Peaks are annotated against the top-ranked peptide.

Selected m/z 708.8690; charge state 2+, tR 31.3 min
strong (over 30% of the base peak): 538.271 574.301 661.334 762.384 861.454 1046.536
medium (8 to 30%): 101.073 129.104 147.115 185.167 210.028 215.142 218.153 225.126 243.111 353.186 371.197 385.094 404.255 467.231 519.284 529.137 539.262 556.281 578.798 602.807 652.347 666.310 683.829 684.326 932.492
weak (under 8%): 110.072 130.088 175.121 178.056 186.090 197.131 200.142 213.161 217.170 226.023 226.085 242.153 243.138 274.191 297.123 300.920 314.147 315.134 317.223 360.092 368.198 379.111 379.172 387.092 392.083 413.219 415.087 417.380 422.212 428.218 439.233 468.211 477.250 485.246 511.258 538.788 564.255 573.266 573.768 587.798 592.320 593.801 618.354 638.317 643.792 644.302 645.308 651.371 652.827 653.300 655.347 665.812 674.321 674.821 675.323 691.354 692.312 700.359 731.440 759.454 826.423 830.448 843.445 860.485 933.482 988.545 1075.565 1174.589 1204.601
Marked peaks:
y1 +R: 175.121
y5: 477.250
y6 +P: 574.301
y7 +S: 661.334
y8 +T: 762.384
y9 +V: 861.454
y10 +A: 932.492
y11 +N: 1046.536
y12 +Q: 1174.589
y12(2+): 587.798
b2 +EL: 243.138
b3 +Q: 371.197
b4 +N: 485.246
b5 +A: 556.281
b6 +V: 655.347
y7-NH3: 644.302
y9-H2O: 843.445
y12-H2O(2+): 578.798
b2-H2O: 225.126
b3-H2O: 353.186
b4-H2O: 467.231
b4-NH3: 468.211
b5-H2O: 538.271
b6-NH3: 638.317
a2: 215.142
parent-NH3(2+): 700.359
internal-NA: 186.090
internal-LQ: 242.153
internal-QN: 243.111
internal-QNA: 314.147
internal-QNAV: 413.219
imm. Q: 101.073
Sequence: ELQNAVTSPGGSTR
Conf.: 99%
Other candidates: none
Modifications: none | Formula: C57H97N19O23 | Monoisotopic mass: 1415.7005 Da | Observed mass: 1415.723 Da | Residues the ladder does not order: E1-L2, G10-T13

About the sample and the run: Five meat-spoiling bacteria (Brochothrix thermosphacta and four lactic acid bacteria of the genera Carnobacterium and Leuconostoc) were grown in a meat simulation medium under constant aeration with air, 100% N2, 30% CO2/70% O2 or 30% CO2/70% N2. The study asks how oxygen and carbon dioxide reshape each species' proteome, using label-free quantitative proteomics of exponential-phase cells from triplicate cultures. The sample: material: bacterial cells; medium: meat simulation medium; time: exponential growth phase. Proteolytic enzyme: trypsin. For these measurements the instrument was Q Exactive HF-X and fragmentation was done by HCD.